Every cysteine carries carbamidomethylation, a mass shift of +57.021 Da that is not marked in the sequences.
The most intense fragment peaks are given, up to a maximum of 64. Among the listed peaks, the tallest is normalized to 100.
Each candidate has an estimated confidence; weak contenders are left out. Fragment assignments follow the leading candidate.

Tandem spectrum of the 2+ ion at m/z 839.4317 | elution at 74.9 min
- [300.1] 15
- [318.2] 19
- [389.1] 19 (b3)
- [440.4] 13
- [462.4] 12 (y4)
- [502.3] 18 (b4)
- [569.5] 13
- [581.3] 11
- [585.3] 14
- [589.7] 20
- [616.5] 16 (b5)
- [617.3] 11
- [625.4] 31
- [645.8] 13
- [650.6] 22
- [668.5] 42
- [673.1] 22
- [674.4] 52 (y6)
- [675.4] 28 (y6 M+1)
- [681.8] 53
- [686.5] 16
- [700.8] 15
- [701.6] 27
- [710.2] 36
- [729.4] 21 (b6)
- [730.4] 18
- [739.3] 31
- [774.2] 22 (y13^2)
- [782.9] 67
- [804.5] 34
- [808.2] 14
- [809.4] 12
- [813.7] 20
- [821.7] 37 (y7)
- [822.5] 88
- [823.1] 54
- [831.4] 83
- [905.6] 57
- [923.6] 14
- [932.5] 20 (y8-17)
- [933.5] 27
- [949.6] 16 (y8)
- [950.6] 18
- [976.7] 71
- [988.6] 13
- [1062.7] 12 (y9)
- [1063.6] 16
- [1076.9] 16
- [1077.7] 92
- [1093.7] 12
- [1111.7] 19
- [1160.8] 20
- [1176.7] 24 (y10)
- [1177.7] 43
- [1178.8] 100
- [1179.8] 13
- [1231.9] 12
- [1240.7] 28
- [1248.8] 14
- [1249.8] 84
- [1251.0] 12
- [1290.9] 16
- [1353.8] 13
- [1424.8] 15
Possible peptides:
1. MEQINIQFPDGNK[Label:13C(6)15N(2)]K[Label:13C(6)15N(2)] [strong]
PTMs: a heavy SILAC label on K13 and a heavy SILAC label on K14 | Theoretical neutral mass: 1676.8527 Da | Mass error: -2.3 ppm | Matched intensity: 16% | Precursor neutral mass: 1676.849 Da

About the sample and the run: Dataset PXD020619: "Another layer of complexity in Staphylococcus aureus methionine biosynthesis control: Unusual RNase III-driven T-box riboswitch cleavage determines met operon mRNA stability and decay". Sampled organism(s): Staphylococcus aureus subsp. aureus str. Newman. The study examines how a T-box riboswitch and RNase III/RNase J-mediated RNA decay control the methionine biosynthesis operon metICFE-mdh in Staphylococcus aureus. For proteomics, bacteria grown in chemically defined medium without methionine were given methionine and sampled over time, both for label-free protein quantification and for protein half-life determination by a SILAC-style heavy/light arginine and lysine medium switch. Cleavage enzyme: trypsin. MS2 fragmentation method: CID. MS2 resolution: low (0.5 m/z tolerance).